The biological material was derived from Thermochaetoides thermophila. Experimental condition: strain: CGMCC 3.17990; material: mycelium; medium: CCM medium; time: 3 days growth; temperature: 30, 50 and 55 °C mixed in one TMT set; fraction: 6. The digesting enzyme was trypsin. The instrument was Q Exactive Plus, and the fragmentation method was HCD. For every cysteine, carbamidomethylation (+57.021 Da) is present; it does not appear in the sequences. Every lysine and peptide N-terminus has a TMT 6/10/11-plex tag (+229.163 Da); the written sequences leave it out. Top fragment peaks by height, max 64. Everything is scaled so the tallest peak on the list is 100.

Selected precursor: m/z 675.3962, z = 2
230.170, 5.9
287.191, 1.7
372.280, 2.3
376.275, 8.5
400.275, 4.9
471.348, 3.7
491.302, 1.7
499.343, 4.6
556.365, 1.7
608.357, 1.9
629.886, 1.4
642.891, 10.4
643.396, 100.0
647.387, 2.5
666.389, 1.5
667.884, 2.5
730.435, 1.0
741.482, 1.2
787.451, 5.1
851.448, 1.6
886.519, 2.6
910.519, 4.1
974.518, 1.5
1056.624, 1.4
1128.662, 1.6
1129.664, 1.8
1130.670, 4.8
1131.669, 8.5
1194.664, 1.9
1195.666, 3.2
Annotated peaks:
precursor-CH4SO++: 643.396
y1: 376.275
whole tag: 230.170
y6-CH4SO: 787.451
b2: 400.275
b3: 499.343
b8-CH4SO: 910.519
a3: 471.348
y7-CH4SO: 886.519
y4: 647.387
a2: 372.280
b4: 556.365
b1: 287.191
y2: 491.302
y6: 851.448
b8: 974.518
precursor-H2O++: 666.389
Call: GLVGM(+15.99)GVDK
Probability: 99%
PTMs: oxidation on M5
Calculated monoisotopic mass: 1348.7790 Da
Error: -0.9 ppm
Intensity explained: 79%
Source protein: nitric oxide dioxygenase (CTHT_0019520, G0S336)
Protein positions: 397-405
Observed mass: 1348.778 Da